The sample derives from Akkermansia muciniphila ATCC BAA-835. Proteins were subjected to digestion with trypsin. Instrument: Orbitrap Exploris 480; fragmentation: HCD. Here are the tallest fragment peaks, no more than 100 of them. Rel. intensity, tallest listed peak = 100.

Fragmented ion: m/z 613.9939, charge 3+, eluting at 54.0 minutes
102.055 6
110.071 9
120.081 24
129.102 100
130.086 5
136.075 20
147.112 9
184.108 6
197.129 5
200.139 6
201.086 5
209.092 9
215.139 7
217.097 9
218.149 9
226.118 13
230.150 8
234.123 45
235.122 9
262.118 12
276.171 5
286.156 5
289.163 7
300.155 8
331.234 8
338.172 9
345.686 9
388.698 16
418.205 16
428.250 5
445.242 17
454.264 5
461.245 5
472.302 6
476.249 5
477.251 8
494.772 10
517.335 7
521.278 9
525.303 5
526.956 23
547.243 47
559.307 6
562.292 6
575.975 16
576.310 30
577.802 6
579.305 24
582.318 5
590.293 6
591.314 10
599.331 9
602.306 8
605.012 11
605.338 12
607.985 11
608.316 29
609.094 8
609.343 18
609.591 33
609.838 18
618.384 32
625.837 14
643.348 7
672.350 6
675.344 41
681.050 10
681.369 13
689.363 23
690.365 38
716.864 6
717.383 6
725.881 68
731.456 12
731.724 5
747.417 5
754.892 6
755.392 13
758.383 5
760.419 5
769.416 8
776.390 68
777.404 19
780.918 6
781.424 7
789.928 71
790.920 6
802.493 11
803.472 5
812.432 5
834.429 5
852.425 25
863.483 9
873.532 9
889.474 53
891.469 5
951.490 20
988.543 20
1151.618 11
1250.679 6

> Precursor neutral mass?
Computed: 1838.960 Da. Method: (m/z − 1.00728) × 3.

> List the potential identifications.
1. NFKAEVYVLTKEEGGR (prob. 99%)

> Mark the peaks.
{"289.16": "y3", "418.21": "y4", "547.24": "y5", "675.34": "y6", "338.17": "y6(2+)", "776.39": "y7", "388.70": "y7(2+)", "889.47": "y8", "445.24": "y8(2+)", "988.54": "y9", "494.77": "y9(2+)", "1151.62": "y10", "576.31": "y10(2+)", "1250.68": "y11", "625.84": "y11(2+)", "690.37": "y12(2+)", "725.88": "y13(2+)", "789.93": "y14(2+)", "526.96": "y14(3+)", "575.98": "y15(3+)", "262.12": "b2", "461.25": "b4", "590.29": "b5", "689.36": "b6", "852.43": "b7", "951.49": "b8", "476.25": "b8(2+)", "758.38": "y7-H2O", "780.92": "y14-H2O(2+)", "781.42": "y14-NH3(2+)", "234.12": "a2", "607.99": "p-H2O(3+)", "608.32": "p-NH3(3+)", "197.13": "internal LT-H2O", "200.14": "internal KA", "201.09": "internal AE", "215.14": "internal LT", "230.15": "internal TK", "276.17": "internal FK", "300.16": "internal AEV", "428.25": "internal KAEV", "102.06": "imm(E)", "120.08": "imm(F)", "136.08": "imm(Y)"}